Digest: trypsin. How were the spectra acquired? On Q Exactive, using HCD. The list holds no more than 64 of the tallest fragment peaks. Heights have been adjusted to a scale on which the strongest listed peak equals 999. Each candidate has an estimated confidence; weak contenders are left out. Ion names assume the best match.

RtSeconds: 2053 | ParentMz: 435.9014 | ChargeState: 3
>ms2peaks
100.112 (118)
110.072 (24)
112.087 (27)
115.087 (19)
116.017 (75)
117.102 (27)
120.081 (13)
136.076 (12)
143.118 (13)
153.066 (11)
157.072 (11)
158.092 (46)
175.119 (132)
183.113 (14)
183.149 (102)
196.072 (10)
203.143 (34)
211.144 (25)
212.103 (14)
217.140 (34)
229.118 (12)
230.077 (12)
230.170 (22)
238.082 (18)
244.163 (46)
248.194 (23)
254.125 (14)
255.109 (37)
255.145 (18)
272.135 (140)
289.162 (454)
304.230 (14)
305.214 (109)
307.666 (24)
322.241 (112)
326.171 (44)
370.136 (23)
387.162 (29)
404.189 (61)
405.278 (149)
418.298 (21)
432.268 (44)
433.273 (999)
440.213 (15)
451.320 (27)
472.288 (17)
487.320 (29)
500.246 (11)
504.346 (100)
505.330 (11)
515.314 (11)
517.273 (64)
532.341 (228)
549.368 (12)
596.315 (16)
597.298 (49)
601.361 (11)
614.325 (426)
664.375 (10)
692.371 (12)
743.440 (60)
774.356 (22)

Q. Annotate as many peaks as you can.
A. 175.119 = y1, 289.162 = y2, 404.189 = y3, 517.273 = y4, 614.325 = y5, 307.666 = y5++, 774.356 = y6, 433.273 = b1, 532.341 = b2, 692.371 = b3, 158.092 = y1-NH3, 272.135 = y2-NH3, 387.162 = y3-NH3, 500.246 = y4-NH3, 596.315 = y5-H2O, 597.298 = y5-NH3, 515.314 = b2-NH3, 405.278 = a1, 504.346 = a2, 664.375 = a3, 183.149 = internal-PL-CO, 211.144 = internal-PL, 229.118 = internal-LD, 230.077 = internal-DN, 326.171 = internal-PLD, 440.213 = internal-PLDN, 112.087 = imm R-NH3, 305.214 = intact tag

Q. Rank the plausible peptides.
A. [+304.2071]-QVC[+57.0215]PLDNR
P(correct): 99%
Lower-ranked matches: n/a

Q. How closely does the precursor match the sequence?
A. Taking 435.9017 as the calculated m/z, the error equals -0.6 ppm.

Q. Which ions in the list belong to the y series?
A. y1, y2, y3, y4, y5 and y6.

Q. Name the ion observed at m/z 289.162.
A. Ion: y2. m/z: 289.162. Corresponds to the last 2 residues (NR), charge 1+.

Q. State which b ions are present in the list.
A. b1, b2 and b3.